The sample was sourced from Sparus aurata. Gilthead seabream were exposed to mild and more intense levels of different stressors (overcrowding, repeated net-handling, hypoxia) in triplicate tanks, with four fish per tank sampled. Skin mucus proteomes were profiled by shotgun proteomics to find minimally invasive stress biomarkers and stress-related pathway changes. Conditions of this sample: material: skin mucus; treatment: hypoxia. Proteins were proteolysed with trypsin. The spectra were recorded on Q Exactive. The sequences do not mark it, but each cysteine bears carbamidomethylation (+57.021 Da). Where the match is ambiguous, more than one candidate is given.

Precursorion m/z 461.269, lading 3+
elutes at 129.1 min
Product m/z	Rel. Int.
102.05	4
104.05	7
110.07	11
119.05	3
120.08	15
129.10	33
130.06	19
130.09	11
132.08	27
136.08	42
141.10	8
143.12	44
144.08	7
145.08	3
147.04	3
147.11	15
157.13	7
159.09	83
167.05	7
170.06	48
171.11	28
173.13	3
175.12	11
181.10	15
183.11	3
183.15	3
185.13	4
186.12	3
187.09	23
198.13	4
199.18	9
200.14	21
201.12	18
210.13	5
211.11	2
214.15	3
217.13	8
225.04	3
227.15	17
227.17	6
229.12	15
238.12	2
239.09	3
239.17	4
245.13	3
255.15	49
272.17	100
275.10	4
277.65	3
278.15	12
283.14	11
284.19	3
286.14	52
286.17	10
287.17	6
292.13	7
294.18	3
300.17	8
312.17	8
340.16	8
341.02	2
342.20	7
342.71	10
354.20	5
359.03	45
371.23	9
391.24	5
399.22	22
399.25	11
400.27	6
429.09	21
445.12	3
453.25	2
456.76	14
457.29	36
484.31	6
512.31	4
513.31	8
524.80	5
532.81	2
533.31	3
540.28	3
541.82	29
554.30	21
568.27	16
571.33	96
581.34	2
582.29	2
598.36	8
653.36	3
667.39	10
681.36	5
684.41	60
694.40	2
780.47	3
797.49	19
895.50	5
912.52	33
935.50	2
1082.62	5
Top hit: WIGLDLLNGKPR (high)
Modifications: none
Matched intensity: 55%
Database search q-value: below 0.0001
Source protein: T-complex protein 1 subunit alpha (TCP1, A0A671UZ95)
Measured neutral mass: 1380.785 Da
Marked peaks:
* 272.17 = y2
* 571.33 = y5
* 159.09 = imm. W
* 684.41 = y6
* 286.14 = internal GLD
* 143.12 = internal IG-CO
* 457.29 = y4
* 912.52 = y8
* 541.82 = y10 2+
* 171.11 = internal IG
* 399.22 = internal IGLD
* 554.30 = y5-NH3
* 797.49 = y7
* 201.12 = internal LD-CO
* 229.12 = internal LD
* 456.76 = y8 2+
* 399.25 = y7 2+
* 175.12 = y1
* 667.39 = y6-NH3
* 342.71 = y6 2+
* 286.17 = y5 2+
* 199.18 = internal LL-CO
* 300.17 = b2
* 598.36 = y11 2+
* 513.31 = y9 2+
* 342.20 = internal LDL
* 227.17 = internal LL
* 400.27 = y3
* 1082.62 = y10
* 895.50 = y8-NH3
* 186.12 = internal GK
* 284.19 = internal IGL
* 277.65 = y5-NH3 2+
* 780.47 = y7-NH3
* 533.31 = y10-NH3 2+
* 532.81 = y10-H2O 2+